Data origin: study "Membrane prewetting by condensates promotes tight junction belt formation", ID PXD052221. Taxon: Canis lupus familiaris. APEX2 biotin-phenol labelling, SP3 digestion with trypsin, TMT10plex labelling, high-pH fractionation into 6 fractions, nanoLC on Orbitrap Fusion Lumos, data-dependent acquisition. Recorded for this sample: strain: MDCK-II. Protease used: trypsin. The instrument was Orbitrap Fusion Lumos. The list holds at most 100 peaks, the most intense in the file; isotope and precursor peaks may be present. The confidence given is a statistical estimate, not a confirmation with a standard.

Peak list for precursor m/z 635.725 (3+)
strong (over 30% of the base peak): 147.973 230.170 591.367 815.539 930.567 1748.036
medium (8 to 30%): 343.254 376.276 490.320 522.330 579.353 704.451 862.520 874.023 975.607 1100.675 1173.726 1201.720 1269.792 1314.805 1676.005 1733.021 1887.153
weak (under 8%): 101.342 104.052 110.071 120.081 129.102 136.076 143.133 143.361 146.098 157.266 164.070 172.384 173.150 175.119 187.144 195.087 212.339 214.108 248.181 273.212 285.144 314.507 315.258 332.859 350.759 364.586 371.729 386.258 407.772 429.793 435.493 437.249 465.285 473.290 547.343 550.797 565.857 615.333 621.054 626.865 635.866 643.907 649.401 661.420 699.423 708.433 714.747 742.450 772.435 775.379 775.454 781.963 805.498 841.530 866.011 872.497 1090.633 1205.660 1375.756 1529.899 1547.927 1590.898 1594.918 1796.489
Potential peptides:
* [TMT6plex]-LK[TMT6plex]DDLGTITNK[TMT6plex] - 99%
Modifications: a TMT 6/10/11-plex tag on the N-terminus, a TMT 6/10/11-plex tag on K2 and a TMT 6/10/11-plex tag on K11
Chemical formula: C76[13C]12H152N17[15N]3O25
Calculated mass: 1904.1551 Da
Share of listed intensity explained: 58%
Source protein: Dystonin (DST, A0A8C0N4J9)
Neutral mass: 1904.153 Da
Order taken from the database: none
Ion assignments: 230.170 (tag ion); 315.258 (a1+); 343.254 (b1+); 350.759 (b2++); 376.276 (y1+); 473.290 (y2-NH3+); 490.320 (y2+); 522.330 (b5++); 591.367 (y3+); 699.423 (b9-H2O++); 704.451 (y4+); 708.433 (b9++); 781.963 (y10++); 805.498 (y5+); 815.539 (b3+); 862.520 (y6+); 930.567 (b4+); 975.607 (y7+); 1090.633 (y8+); 1100.675 (b6+); 1173.726 (a7+); 1201.720 (b7+); 1205.660 (y9+); 1314.805 (b8+); 1529.899 (b10+)